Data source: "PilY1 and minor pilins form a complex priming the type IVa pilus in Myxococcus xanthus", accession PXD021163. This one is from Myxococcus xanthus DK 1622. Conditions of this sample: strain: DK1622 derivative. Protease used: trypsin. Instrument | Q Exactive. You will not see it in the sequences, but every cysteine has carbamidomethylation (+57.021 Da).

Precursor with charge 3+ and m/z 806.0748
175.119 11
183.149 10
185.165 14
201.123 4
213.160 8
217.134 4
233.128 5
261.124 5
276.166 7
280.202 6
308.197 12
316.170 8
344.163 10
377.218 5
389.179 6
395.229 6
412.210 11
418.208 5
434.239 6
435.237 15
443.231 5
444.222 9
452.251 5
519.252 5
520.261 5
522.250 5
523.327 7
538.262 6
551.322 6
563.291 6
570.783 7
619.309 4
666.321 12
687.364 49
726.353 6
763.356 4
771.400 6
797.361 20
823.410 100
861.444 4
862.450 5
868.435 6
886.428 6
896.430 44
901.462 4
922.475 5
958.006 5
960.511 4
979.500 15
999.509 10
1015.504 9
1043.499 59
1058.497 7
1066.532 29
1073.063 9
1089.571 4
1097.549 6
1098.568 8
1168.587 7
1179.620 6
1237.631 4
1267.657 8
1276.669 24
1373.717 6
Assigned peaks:
823.410	y6
1043.499	b10
687.364	y12^2
896.430	b9
1066.532	y9
1276.669	y11
797.361	b8
979.500	y8
435.237	y3
666.321	b7
308.197	internal PPI
175.119	y1
412.210	y6^2
999.509	y18-H2O^2
1015.504	a10
570.783	b11^2
551.322	internal PPISGV
1179.620	y10
389.179	internal PYQ
868.435	a9
1373.717	y12
538.262	b5
395.229	internal PPIS
563.291	y4
726.353	y5
452.251	internal PPISG
233.128	internal PY-CO
418.208	y3-NH3
522.250	b10^2
261.124	internal PY
922.475	y7
201.123	internal TV
619.309	b12^2
Candidates, best first:
1. ATVEHGAMVFPPISGVPYQPYR, 0.99
Formula: C112H166N28O30S; Calculated monoisotopic mass: 2415.2045 Da; Precursor mass error: -0.8 ppm; Protein's organism: Myxococcus xanthus; Precursor neutral mass: 2415.203 Da; Stretches of unproven order: A1-H5, G6-A7, P20-Y21